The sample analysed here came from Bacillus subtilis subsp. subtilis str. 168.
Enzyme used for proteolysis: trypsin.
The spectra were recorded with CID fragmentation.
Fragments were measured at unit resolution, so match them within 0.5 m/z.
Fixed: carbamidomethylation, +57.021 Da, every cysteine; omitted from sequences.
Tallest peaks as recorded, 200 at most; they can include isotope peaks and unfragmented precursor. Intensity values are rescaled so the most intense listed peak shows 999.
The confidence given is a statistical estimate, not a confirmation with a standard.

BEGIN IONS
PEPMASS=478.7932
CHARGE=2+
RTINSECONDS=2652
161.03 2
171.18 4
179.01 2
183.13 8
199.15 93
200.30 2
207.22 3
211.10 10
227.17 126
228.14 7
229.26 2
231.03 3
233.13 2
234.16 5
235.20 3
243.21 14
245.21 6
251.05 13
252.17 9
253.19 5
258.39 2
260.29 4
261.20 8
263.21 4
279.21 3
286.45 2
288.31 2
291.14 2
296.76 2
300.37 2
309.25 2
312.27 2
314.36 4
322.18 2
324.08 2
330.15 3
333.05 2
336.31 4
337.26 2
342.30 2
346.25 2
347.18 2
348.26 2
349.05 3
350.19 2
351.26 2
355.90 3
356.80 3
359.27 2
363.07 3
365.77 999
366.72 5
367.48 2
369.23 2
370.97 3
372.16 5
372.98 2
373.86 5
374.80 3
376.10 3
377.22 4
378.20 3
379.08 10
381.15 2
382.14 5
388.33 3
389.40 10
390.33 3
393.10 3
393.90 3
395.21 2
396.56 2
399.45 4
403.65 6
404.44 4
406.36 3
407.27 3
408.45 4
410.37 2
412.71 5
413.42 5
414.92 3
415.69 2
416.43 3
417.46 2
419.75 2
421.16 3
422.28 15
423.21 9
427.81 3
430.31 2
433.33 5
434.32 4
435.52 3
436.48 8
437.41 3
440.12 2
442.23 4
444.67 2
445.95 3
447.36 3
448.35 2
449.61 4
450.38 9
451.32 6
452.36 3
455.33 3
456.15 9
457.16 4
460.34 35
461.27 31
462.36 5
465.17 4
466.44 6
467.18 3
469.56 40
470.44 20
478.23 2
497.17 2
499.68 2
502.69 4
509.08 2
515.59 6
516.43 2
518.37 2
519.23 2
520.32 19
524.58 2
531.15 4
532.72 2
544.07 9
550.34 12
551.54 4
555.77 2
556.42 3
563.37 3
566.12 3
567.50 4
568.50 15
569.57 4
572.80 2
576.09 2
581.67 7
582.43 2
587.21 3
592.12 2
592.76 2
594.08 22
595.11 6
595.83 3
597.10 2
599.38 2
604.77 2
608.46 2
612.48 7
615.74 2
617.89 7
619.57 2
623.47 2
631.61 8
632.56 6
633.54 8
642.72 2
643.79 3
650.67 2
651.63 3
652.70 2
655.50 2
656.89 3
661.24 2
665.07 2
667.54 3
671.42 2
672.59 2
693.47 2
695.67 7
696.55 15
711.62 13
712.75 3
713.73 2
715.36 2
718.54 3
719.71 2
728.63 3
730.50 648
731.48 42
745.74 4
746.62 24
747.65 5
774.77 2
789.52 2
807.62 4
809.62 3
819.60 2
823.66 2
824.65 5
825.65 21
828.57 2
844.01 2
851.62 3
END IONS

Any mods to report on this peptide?
No reportable modification.

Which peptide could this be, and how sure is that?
{"LLPIMKEL": "99%"}

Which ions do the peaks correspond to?
a2: 199.15
b2: 227.17
y6^2: 365.77
y6: 730.50
y6 isotope: 731.48

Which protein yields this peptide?
4-hydroxy-tetrahydrodipicolinate synthase (dapA, Q04796), residues 238 to 245.

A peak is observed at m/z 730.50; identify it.
For m/z 730.50, the assignment is y6: the last 6 residues (PIMKEL), charge 1+.

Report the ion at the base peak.
mz=365.77; ion=y6^2; description=the last 6 residues (PIMKEL), charge 2+